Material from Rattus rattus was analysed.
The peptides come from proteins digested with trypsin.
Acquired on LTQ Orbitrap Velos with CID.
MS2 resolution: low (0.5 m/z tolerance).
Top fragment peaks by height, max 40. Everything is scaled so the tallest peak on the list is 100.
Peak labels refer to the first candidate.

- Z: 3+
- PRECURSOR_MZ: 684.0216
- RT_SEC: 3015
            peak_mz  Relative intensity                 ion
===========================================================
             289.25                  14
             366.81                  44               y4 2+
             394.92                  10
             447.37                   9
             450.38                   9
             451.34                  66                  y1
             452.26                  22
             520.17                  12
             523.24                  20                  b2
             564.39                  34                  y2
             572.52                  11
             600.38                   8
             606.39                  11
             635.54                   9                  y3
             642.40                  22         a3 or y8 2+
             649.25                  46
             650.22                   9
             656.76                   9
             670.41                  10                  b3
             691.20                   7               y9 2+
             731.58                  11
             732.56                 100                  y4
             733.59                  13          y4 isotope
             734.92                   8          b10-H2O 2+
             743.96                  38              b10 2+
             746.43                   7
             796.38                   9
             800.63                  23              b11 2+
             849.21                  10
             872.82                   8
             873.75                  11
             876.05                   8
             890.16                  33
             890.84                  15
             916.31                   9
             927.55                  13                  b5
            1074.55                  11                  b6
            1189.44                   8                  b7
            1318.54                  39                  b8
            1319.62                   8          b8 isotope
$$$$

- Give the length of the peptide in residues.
  12 amino acid residues.

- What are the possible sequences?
  (+304.21)-M(+15.99)AFPC(+57.02)FDEPALK(+304.21)
ID confidence: 0.99

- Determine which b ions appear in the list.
  b2, b3, b5, b6, b7, b8, b10 and b11.

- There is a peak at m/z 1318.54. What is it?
  m/z 1318.54 is due to b8, that is, the first 8 residues (MAFPCFDE), charge 1+.

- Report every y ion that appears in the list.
  y1, y2, y3, y4 and y9.